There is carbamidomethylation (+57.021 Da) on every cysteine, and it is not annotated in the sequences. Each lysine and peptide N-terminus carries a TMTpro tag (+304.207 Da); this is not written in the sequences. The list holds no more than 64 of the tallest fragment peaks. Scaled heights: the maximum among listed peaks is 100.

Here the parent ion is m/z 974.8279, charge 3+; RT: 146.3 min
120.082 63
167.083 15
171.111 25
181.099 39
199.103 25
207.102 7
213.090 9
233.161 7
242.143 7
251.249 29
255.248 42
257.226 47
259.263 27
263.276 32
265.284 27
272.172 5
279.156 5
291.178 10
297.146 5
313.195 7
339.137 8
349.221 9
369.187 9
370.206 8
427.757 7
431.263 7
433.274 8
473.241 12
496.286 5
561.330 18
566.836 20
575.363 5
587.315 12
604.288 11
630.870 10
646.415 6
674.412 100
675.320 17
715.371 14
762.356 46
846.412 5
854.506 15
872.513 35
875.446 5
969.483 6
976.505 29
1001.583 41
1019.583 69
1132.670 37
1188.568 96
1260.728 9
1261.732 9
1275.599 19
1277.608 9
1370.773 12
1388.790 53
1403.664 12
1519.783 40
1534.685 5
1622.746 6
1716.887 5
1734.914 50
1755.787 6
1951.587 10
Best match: QQLPTFLQQMQSPDTLSAMSNPR
Confidence in the match: confident
Other possibilities: none close
Modifications: only the fixed ones
Intensity explained: 59%
Taxon: Cricetulus griseus
Observed mass: 2921.462 Da
Stretches of unproven order: P4-T5, P13-T15, S20-N21, P22-R23
Ions assigned: b3 (674.41), y11 (1188.57), b6 (1019.58), Imm-F (120.08), b9 (1388.79), b12 (1734.91), y7 (762.36), b6-H2O (1001.58), b7 (1132.67), b5 (872.51), y12 (1275.60), b2 (561.33), y6 (675.32), b5-H2O (854.51), y13 (1403.66), PTFLQ internal (587.32), b9-H2O (1370.77), y4 (473.24), y5 (604.29), b8 isotope (1261.73), y3-NH3 (369.19), b8 (1260.73), b1 (433.27), LQQ internal (370.21), a3 (646.42), y8 (875.45), b12-H2O (1716.89), y2 (272.17), y14 (1534.69)

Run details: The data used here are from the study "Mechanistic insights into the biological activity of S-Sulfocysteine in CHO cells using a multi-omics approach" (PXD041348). The sample was prepared from Cricetulus griseus. Conditions of this sample: run type: fraction series; strain: CHO-K1 GS; material: cells; extract: tryptic peptides, high pH reversed-phase fraction; fraction: fraction 4. The protease used was trypsin. The instrument in this experiment was timsTOF Pro.